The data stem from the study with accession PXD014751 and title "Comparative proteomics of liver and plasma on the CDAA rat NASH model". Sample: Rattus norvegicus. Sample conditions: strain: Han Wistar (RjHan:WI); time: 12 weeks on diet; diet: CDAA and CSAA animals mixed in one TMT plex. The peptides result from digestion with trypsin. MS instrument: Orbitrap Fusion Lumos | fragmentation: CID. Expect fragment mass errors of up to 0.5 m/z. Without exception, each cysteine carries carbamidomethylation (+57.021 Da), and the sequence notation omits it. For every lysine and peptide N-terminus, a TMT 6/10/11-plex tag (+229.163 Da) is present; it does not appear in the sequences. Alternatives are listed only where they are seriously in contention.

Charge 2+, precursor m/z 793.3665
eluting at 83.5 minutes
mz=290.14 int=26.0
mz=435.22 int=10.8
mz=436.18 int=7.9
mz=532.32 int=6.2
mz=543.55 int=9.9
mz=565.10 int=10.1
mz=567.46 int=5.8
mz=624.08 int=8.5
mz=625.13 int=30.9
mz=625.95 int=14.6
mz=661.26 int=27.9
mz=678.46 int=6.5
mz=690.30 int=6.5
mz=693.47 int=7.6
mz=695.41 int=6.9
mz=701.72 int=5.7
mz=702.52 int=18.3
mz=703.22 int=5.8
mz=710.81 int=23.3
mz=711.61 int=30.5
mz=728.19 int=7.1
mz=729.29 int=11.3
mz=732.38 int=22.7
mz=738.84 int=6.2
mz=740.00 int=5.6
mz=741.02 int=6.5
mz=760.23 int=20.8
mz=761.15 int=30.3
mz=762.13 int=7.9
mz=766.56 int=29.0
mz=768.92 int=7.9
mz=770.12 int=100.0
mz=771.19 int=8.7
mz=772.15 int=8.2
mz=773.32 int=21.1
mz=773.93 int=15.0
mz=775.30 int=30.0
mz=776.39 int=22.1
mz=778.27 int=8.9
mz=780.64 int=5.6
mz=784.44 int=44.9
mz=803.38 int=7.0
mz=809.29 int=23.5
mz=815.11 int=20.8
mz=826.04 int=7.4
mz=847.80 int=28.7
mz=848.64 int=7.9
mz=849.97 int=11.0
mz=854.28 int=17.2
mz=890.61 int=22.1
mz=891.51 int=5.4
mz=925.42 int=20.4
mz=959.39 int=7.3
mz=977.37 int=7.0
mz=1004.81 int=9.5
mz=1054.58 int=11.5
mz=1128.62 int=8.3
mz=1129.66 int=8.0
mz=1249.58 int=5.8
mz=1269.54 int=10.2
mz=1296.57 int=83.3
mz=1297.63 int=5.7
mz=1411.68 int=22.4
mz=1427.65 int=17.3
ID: SSQEAASSFGDDR - 0.99
Modified residues: only the fixed ones
Elemental formula: C61[13C]4H101N18[15N]O27
Calculated mass: 1584.7219 Da
Error: -2.2 ppm
Share of listed intensity explained: 30%
Bond coverage: 8 of 12
Species: Rattus norvegicus
Measured neutral mass: 1584.718 Da
Specificity: one end was not made by the enzyme
Peak annotations: y2 (290.14), b3 (532.32), b4 (661.26), b5 (732.38), precursor-H2O 2+ (784.44), b6 (803.38), y8 (854.28), y9 (925.42), b8-H2O (959.39), b8 (977.37), y10 (1054.58), y12 (1269.54), b11 (1296.57), b11 M+1 (1297.63), b12 (1411.68)